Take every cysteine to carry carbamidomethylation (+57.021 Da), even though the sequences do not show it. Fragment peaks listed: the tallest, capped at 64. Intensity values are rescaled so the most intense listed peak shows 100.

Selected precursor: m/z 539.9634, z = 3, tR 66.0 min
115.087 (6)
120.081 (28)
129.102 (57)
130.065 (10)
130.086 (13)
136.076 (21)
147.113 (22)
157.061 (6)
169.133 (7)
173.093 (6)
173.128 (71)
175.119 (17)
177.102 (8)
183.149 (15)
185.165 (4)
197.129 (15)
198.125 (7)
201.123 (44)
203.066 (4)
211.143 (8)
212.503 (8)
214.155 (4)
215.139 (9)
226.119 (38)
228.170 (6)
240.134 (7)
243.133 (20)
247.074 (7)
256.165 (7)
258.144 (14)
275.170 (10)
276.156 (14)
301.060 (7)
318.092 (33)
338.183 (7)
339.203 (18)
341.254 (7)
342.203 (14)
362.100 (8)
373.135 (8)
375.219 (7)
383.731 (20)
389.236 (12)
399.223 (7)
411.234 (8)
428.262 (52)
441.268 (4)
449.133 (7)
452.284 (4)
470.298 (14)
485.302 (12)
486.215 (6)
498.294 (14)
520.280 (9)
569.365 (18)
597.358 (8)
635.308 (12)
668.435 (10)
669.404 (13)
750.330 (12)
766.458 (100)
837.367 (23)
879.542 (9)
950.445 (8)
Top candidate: VKIEVVLSDEMLDK
Confidence: 99%
Monoisotopic mass: 1616.8695 Da | Matched intensity: 22% | Cleavages seen: 10 of 13 | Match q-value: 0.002 | Residues the ladder does not order: V1-K2, E10-M11, L12-D13
Annotation: 129.102 (y1-H2O); 130.086 (y1-NH3); 147.113 (y1); 211.143 (b2-NH3); 228.170 (b2); 341.254 (b3); 375.219 (y3); 452.284 (b4-H2O); 470.298 (b4); 569.365 (b5); 635.308 (y5); 668.435 (b6); 750.330 (y6); 837.367 (y7); 950.445 (y8)
Looks chimeric with: SILPQIPVGR, 2+, precursor 540.33. Ions: 175.119 (y1); 201.123 (b2); 428.262 (y4); 669.404 (y6); 766.458 (y7); 879.542 (y8)

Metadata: This sample is of Hyphomicrobium sp. MC8b origin. Sample details: strain: MC8b; material: cells; medium: mineral minimal medium; time: exponential phase; genome: PRJEB40967. Digested with trypsin. For these measurements the instrument was Q Exactive HF.